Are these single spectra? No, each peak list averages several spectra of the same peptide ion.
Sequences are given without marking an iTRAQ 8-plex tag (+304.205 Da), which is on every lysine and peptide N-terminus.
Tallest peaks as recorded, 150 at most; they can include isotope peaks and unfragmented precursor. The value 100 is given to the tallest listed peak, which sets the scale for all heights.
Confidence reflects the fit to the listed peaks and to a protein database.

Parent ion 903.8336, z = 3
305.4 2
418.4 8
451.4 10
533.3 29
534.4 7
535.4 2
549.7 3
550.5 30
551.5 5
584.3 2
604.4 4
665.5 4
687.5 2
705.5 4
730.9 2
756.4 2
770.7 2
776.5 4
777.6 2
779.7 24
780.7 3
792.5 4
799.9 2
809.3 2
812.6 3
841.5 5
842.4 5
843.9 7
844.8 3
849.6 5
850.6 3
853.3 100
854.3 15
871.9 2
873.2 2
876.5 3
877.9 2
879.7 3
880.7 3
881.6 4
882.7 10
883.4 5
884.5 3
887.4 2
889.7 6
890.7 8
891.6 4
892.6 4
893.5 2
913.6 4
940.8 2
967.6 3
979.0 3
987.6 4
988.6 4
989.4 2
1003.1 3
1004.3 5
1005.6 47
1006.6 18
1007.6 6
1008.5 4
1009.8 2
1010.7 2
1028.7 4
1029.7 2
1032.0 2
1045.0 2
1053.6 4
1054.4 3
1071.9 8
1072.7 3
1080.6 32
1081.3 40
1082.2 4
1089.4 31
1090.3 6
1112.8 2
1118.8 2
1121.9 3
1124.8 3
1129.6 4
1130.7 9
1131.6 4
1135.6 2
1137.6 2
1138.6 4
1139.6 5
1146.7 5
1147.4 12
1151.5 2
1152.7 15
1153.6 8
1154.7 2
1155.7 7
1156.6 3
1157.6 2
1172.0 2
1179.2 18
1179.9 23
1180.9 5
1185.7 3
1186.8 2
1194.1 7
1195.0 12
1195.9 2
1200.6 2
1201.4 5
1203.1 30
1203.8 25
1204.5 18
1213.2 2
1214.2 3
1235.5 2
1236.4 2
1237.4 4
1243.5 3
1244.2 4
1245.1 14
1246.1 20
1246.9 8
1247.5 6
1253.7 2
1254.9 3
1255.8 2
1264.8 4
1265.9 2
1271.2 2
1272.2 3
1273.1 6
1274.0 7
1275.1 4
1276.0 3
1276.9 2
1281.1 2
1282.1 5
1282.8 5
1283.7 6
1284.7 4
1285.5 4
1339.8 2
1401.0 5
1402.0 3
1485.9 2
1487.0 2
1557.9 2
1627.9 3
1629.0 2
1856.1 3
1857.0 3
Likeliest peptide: LDATANDFPKDTFDVK
Assignment confidence: 99%
PTMs: only the fixed ones | Elemental formula: C101[13C]21H193N28[15N]3O37 | Protein: Protein disulfide isomerase-like 1-1 (PDIL1-1, Q9XI01) | Protein positions: 432-447 | Taxon: Arabidopsis thaliana | Order not shown by the fragments: N6-D7, P9-K10
What each peak is:
  418.4 b1
  451.4 y1
  533.3 b2
  534.4 b2 isotope
  550.5 y2
  551.5 y2 isotope
  604.4 b3
  665.5 y3
  705.5 b4
  776.5 b5
  777.6 b5 isotope
  779.7 y8(2+)
  812.6 y4
  853.3 y9(2+)
  913.6 y5
  967.6 y11(2+)
  987.6 b7-H2O
  1003.1 y12(2+)
  1005.6 b7
  1006.6 b7 isotope
  1028.7 y6
  1029.7 y6 isotope
  1071.9 b14-H2O(2+) or b14-NH3(2+)
  1080.6 b14(2+)
  1089.4 y14(2+)
  1146.7 y15(2+)
  1152.7 b8
  1153.6 b8 isotope
  1557.9 y8

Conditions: Sample species: Arabidopsis thaliana. Fragmentation: CID. Low-resolution MS/MS; allow 0.5 m/z on fragment masses.